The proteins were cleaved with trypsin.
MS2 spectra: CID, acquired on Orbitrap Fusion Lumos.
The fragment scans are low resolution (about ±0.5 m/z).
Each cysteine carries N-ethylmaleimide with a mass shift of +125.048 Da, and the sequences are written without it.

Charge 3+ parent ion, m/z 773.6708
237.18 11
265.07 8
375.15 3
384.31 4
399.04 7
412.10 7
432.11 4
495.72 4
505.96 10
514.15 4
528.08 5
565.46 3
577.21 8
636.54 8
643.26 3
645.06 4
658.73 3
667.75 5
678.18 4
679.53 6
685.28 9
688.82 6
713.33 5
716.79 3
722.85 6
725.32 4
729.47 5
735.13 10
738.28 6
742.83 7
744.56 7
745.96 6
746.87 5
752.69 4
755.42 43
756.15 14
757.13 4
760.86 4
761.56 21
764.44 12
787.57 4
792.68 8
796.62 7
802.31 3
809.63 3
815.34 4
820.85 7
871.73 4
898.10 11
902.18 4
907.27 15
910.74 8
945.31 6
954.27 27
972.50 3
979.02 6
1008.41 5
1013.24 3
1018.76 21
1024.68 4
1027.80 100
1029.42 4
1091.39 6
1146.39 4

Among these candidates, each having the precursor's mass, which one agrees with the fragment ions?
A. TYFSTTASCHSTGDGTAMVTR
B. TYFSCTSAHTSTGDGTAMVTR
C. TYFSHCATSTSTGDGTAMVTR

It is B, TYFSCTSAHTSTGDGTAMVTR.

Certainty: confident
Annotation:
m/z 375.15: y3
m/z 505.96: y4
m/z 577.21: y5
m/z 678.18: y6
m/z 1008.41: y10
m/z 910.74: y17^2
m/z 954.27: y18^2
m/z 636.54: y18^3
m/z 1027.80: y19^2
m/z 265.07: b2
m/z 412.10: b3
m/z 792.68: b14^2
m/z 871.73: b16^2
m/z 1018.76: y19-H2O^2
m/z 237.18: a2
m/z 735.13: y7 or b13^2
m/z 907.27: y9 or b17^2